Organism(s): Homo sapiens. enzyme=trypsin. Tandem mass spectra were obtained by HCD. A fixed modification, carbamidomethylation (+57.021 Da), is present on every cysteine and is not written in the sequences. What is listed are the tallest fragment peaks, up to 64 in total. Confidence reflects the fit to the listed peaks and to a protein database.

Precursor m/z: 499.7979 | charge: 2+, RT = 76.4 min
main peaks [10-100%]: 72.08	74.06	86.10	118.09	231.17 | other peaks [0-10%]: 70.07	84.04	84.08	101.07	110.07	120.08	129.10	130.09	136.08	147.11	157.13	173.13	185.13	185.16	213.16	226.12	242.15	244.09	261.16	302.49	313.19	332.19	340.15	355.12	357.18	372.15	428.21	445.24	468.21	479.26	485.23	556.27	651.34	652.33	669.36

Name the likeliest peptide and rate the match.
ALQDQLVLV
Match probability: 99%
Other contenders: none found

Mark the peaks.
- 118.09: y1
- 231.17: y2
- 185.13: b2
- 313.19: b3
- 428.21: b4
- 556.27: b5
- 669.36: b6
- 213.16: y2-H2O
- 651.34: b6-H2O
- 652.33: b6-NH3
- 157.13: a2
- 242.15: int(LQ)
- 244.09: int(QD)
- 357.18: int(LQD)
- 372.15: int(QDQ)
- 485.23: int(LQDQ)
- 72.08: V immonium
- 84.04: Q-NH3 immonium
- 86.10: L/I immonium
- 101.07: Q immonium

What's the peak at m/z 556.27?
Peak m/z 556.27 -> b5: the first 5 residues (ALQDQ), charge 1+.

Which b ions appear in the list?
b2, b3, b4, b5 and b6.

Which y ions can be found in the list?
y1 and y2.

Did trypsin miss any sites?
Zero missed sites.